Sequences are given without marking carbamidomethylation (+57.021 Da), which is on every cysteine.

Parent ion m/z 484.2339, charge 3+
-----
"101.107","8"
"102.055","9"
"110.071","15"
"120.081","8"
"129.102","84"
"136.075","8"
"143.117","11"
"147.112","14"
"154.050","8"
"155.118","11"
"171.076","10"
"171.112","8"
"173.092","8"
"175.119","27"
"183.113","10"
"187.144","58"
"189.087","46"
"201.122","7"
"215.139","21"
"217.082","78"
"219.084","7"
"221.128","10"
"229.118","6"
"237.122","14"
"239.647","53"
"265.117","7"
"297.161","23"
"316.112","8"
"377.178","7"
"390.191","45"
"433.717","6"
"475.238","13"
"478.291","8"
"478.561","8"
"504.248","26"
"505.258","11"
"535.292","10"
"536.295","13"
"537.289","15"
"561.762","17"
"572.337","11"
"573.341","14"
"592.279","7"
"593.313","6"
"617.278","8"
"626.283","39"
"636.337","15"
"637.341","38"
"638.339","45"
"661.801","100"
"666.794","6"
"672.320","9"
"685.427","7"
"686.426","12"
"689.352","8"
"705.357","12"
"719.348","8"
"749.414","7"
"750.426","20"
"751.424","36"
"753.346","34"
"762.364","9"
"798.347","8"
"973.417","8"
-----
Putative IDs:
* KAEDLDADDFRR: secure
Theoretical neutral mass: 1449.6848 Da; Precursor error: -3.4 ppm; Intensity explained: 34%; Cleavages seen: 8 of 11; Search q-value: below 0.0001; Neutral mass: 1449.680 Da; Residues the ladder does not order: L5-D6, A7-D8, F10-R11
Peaks accounted for:
-----
"101.107","8" [a1]
"102.055","9" [immonium E]
"110.071","15" [none]
"120.081","8" [immonium F]
"129.102","84" [none]
"136.075","8" [none]
"143.117","11" [none]
"147.112","14" [none]
"154.050","8" [none]
"155.118","11" [none]
"171.076","10" [none]
"171.112","8" [none]
"173.092","8" [none]
"175.119","27" [y1]
"183.113","10" [b2-NH3]
"187.144","58" [none]
"189.087","46" [none]
"201.122","7" [none]
"215.139","21" [none]
"217.082","78" [none]
"219.084","7" [none]
"221.128","10" [none]
"229.118","6" [none]
"237.122","14" [none]
"239.647","53" [y3(2+)]
"265.117","7" [none]
"297.161","23" [y4(2+)]
"316.112","8" [internal AED]
"377.178","7" [none]
"390.191","45" [y6(2+)]
"433.717","6" [none]
"475.238","13" [none]
"478.291","8" [y3]
"478.561","8" [parent-NH3(3+)]
"504.248","26" [y8(2+)]
"505.258","11" [none]
"535.292","10" [none]
"536.295","13" [none]
"537.289","15" [none]
"561.762","17" [y9(2+)]
"572.337","11" [none]
"573.341","14" [none]
"592.279","7" [none]
"593.313","6" [y4]
"617.278","8" [y10-H2O(2+)]
"626.283","39" [y10(2+)]
"636.337","15" [none]
"637.341","38" [none]
"638.339","45" [none]
"661.801","100" [y11(2+)]
"666.794","6" [none]
"672.320","9" [b6]
"685.427","7" [none]
"686.426","12" [none]
"689.352","8" [none]
"705.357","12" [none]
"719.348","8" [none]
"749.414","7" [none]
"750.426","20" [none]
"751.424","36" [none]
"753.346","34" [none]
"762.364","9" [none]
"798.347","8" [none]
"973.417","8" [b9]
-----

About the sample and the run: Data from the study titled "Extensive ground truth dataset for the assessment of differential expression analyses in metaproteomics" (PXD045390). Digest: trypsin. Mass spectrometer Orbitrap Exploris 480, fragmentation HCD.